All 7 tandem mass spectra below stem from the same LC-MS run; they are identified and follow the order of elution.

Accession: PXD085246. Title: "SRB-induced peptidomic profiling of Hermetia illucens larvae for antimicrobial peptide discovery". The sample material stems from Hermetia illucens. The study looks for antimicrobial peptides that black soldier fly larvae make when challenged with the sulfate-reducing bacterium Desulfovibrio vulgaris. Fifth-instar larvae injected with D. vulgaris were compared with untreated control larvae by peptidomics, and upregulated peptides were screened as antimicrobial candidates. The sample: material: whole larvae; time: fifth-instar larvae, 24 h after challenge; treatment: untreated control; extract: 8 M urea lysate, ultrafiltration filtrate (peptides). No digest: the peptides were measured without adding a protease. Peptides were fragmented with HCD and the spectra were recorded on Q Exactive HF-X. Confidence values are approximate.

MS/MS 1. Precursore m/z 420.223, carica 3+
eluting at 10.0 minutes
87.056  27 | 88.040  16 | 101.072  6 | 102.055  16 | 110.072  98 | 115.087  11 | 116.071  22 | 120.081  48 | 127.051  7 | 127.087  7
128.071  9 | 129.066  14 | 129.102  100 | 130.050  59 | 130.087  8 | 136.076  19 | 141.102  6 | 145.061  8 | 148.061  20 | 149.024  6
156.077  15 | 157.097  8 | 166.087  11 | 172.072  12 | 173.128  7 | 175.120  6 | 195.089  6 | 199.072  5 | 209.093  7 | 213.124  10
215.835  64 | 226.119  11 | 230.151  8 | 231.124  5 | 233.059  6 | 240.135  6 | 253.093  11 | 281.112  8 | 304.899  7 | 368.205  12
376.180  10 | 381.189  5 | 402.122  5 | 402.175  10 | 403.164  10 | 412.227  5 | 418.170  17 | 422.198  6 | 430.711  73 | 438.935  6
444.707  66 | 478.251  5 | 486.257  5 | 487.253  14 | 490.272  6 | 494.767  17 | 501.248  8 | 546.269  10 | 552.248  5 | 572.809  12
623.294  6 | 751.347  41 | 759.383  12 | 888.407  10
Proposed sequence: NGVTKNVKHDF, 99%
Formula: C55H87N17O17
Fragment matches: {"166.087": "y_1", "281.112": "y_2", "418.170": "y_3", "546.269": "y_4", "759.383": "y_6", "494.767": "y_8++", "572.809": "y_10++", "172.072": "b_2", "486.257": "y_8-NH3++", "87.056": "a_1", "381.189": "int(KHD)", "88.040": "imm. D", "110.072": "imm. H", "120.081": "imm. F"}

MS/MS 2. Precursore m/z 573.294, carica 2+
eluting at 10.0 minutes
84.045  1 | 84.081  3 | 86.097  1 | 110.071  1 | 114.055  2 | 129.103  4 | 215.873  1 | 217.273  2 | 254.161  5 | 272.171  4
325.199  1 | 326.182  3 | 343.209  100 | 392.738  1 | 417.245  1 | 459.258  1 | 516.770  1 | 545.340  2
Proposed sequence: (ac)-ADDEKKRLE, 90%
Formula: C47H80N14O19
Fragment matches: {"417.245": "y_3", "545.340": "y_4", "459.258": "y_7++", "516.770": "y_8++", "114.055": "b_1", "392.738": "y_6-H2O++", "84.045": "imm. E-H2O", "84.081": "imm. K-NH3", "86.097": "imm. L/I"}

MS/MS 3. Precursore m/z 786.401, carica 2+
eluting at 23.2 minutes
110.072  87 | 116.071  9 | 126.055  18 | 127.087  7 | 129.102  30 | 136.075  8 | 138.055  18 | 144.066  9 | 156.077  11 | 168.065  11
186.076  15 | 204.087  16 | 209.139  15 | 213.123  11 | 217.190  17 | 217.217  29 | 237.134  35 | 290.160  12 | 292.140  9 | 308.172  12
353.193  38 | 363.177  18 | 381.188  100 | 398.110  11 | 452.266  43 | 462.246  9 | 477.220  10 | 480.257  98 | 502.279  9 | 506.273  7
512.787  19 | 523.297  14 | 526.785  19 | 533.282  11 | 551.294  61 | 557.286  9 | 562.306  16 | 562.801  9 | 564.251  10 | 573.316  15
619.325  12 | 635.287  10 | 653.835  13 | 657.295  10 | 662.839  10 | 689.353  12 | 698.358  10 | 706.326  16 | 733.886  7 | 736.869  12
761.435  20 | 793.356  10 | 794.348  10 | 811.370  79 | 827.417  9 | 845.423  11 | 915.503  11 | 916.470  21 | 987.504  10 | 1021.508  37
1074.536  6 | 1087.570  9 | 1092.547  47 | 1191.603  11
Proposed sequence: GSVHVAPLPGHANSAAS, 99%
Formula: C67H106N22O22
Fragment matches: {"657.295": "y_7", "811.370": "y_9", "1021.508": "y_11", "1092.547": "y_12", "1191.603": "y_13", "381.188": "b_4", "480.257": "b_5", "551.294": "b_6", "761.435": "b_8", "915.503": "b_10", "526.785": "b_11++", "562.306": "b_12++", "619.325": "b_13++", "662.839": "b_14++", "698.358": "b_15++", "733.886": "b_16++", "793.356": "y_9-H2O", "794.348": "y_9-NH3", "1074.536": "y_12-H2O", "363.177": "b_4-H2O", "462.246": "b_5-H2O", "533.282": "b_6-H2O", "653.835": "b_14-H2O++", "689.353": "b_15-H2O++", "353.193": "a_4", "523.297": "a_6", "209.139": "int(VH-CO)", "237.134": "int(VH)", "292.140": "int(PGH)", "308.172": "int(HVA)", "477.220": "int(PGHAN)", "502.279": "int(PLPGH)", "564.251": "int(PGHANS)", "573.316": "int(PLPGHA)", "110.072": "imm. H"}

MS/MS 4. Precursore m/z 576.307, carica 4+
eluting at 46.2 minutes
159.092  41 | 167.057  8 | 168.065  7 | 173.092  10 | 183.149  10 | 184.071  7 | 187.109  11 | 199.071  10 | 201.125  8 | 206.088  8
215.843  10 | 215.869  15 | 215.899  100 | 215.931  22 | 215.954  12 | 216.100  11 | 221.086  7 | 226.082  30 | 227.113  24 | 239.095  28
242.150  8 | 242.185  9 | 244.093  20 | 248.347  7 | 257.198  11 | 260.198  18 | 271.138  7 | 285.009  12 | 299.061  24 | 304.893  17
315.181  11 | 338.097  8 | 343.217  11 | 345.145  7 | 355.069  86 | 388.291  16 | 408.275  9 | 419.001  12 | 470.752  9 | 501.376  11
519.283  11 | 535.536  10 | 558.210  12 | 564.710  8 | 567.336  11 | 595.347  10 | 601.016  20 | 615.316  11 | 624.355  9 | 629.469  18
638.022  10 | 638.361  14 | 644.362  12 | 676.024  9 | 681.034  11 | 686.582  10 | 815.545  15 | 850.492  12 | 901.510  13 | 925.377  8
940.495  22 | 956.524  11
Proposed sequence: (ac)-SNEETSADRNVEIWKIKKL, 90%
Formula: C100H164N28O34
Fragment matches: {"260.198": "y_2", "388.291": "y_3", "501.376": "y_4", "629.469": "y_5", "815.545": "y_6", "408.275": "y_6++", "850.492": "y_14++", "567.336": "y_14+++", "601.016": "y_15+++", "244.093": "b_2", "242.185": "y_2-H2O", "956.524": "y_16-H2O++", "226.082": "b_2-H2O", "216.100": "a_2", "345.145": "a_3", "159.092": "imm. W"}

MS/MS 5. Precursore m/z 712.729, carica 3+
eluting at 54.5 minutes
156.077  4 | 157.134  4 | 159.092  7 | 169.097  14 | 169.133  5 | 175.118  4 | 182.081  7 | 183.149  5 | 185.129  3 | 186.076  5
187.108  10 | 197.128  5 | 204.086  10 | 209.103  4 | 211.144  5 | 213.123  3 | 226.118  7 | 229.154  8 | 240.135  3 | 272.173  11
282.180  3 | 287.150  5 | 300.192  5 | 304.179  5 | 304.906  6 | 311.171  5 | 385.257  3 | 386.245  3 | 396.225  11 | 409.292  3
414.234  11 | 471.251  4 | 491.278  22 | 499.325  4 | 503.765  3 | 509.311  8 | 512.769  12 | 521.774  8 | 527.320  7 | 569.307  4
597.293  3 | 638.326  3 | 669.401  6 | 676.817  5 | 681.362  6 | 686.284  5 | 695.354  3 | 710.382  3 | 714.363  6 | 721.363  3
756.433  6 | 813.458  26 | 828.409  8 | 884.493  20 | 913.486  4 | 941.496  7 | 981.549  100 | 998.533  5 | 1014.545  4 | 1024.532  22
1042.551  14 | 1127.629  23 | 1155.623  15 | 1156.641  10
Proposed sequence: FRPQGQGGLTIPAGSGNIIPR, 99%
Formula: C94H154N30O27
Fragment matches: {"175.118": "y_1", "272.173": "y_2", "385.257": "y_3", "669.401": "y_6", "756.433": "y_7", "813.458": "y_8", "884.493": "y_9", "981.549": "y_10", "491.278": "y_10++", "304.179": "b_2", "714.363": "b_6", "828.409": "b_8", "941.496": "b_9", "471.251": "b_9++", "1042.551": "b_10", "521.774": "b_10++", "1155.623": "b_11", "287.150": "b_2-NH3", "1024.532": "b_10-H2O", "512.769": "b_10-H2O++", "569.307": "b_11-H2O++", "1014.545": "a_10", "1127.629": "a_11", "169.097": "int(PA)", "183.149": "int(IP-CO)", "211.144": "int(IP)", "226.118": "int(PQ)", "282.180": "int(IPA)"}

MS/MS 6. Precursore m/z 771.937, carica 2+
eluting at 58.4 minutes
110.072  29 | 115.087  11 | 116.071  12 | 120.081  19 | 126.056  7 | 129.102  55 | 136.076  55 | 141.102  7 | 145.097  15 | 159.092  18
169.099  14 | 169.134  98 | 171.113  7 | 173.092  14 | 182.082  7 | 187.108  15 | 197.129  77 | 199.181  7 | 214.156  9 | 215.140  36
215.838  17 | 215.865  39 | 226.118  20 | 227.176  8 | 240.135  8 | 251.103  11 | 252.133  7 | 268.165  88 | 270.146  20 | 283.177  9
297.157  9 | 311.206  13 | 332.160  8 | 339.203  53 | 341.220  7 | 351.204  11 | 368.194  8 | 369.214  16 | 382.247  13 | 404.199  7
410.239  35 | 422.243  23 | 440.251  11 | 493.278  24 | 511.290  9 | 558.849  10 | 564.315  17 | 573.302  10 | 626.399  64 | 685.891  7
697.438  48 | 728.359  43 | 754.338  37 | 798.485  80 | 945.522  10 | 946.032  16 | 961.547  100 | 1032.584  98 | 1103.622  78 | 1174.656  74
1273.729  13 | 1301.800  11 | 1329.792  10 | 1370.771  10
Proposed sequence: TAPVAAAYTAPVAARL, 99%
Formula: C70H115N19O20
Fragment matches: {"626.399": "y_6", "697.438": "y_7", "798.485": "y_8", "961.547": "y_9", "1032.584": "y_10", "1103.622": "y_11", "1174.656": "y_12", "1273.729": "y_13", "1370.771": "y_14", "685.891": "y_14++", "173.092": "b_2", "270.146": "b_3", "369.214": "b_4", "440.251": "b_5", "511.290": "b_6", "252.133": "b_3-H2O", "351.204": "b_4-H2O", "422.243": "b_5-H2O", "493.278": "b_6-H2O", "564.315": "b_7-H2O", "145.097": "a_2", "341.220": "a_4", "141.102": "int(AP-CO)", "169.099": "int(AP)", "169.134": "int(PV-CO)", "171.113": "int(VA)", "197.129": "int(PV)", "268.165": "int(APV)", "339.203": "int(APVA)", "410.239": "int(PVAAA)", "573.302": "int(PVAAAY)", "136.076": "imm. Y"}

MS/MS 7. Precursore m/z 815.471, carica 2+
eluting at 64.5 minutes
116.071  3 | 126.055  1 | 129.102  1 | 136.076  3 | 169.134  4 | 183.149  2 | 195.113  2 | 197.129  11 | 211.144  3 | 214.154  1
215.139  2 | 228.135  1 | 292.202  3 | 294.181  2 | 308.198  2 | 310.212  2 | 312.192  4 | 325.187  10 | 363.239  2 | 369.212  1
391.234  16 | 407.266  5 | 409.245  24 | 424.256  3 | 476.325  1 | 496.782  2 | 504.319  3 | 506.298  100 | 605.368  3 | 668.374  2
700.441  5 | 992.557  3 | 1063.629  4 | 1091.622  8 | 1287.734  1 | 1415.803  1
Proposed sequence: TVDRPVPVQVPVQVP, 90%
Formula: C74H124N20O21
Fragment matches: {"116.071": "y_1", "215.139": "y_2", "668.374": "b_6", "992.557": "b_9", "496.782": "b_9++", "1091.622": "b_10", "1287.734": "b_12", "1415.803": "b_13", "197.129": "y_2-H2O", "325.187": "y_3-H2O", "424.256": "y_4-H2O", "1063.629": "a_10"}